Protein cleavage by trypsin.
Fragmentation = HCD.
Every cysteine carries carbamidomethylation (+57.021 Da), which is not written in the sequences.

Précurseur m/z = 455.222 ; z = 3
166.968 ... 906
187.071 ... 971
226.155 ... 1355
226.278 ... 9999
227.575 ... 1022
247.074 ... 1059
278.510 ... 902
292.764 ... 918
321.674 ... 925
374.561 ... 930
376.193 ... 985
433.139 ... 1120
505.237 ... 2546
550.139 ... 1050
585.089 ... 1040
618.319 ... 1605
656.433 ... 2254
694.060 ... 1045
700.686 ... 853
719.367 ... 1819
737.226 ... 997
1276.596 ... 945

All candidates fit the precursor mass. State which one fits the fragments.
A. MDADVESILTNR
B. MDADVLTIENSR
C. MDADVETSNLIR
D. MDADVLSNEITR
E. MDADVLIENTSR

B - MDADVLTIENSR.

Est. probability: 0.99
Assignments: b2+ = 247.074, y3+ = 376.193, b4+ = 433.139, y4+ = 505.237, y5+ = 618.319, y6+ = 719.367